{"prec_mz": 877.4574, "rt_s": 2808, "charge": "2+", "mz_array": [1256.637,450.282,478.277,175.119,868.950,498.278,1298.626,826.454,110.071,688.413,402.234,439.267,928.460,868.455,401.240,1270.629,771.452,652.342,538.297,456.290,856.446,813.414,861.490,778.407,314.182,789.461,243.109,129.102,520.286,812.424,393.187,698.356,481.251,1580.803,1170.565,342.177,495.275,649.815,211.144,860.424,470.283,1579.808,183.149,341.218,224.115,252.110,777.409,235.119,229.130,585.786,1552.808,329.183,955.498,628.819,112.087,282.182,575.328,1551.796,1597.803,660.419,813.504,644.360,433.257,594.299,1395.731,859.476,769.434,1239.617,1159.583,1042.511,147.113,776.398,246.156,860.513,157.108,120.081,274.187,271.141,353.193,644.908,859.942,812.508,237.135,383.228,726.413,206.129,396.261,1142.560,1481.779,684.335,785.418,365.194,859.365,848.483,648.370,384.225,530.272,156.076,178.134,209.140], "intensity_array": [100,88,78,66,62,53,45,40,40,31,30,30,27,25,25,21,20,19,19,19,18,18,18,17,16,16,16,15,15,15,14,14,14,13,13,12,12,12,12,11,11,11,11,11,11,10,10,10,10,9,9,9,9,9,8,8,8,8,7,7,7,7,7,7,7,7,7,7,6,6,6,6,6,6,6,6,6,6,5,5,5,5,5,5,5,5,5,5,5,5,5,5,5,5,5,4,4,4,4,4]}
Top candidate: AGGGVRPGFEGGQQPLAR - 99%
Calculated monoisotopic mass: 1752.9020 Da | Bonds covered: 12 of 17 | Order taken from the database: A1-G4, G8-F9, P15-L16
Interpreted peaks: y1 = 175.12, y2 = 246.16, y4 = 456.29, y7 = 769.43, y8 = 826.45, y9 = 955.50, y11 = 1159.58, y12 = 1256.64, y12^2 = 628.82, b4 = 243.11, b5 = 342.18, b6 = 498.28, b10 = 928.46, b12 = 1042.51, b13 = 1170.57, b13^2 = 585.79, b14 = 1298.63, b14^2 = 649.82, b17 = 1579.81, y1-H2O = 157.11, y2-NH3 = 229.13, y4-NH3 = 439.27, y11-NH3 = 1142.56, y12-NH3 = 1239.62, y13-NH3 = 1395.73, y15-NH3 = 1551.80, y15-NH3^2 = 776.40, b6-NH3 = 481.25, a5 = 314.18, a6 = 470.28, a14 = 1270.63, parent-H2O^2 = 868.46, parent-NH3^2 = 868.95, int PL-CO = 183.15, int PL = 211.14, int GGGV = 271.14, int PLA = 282.18, imm. R-NH3 = 112.09, imm. F = 120.08, y15-NH3 isotope = 1552.81, b17 isotope = 1580.80

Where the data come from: Cleavage enzyme: trypsin. Data were collected with HCD fragmentation on Orbitrap Exploris 480.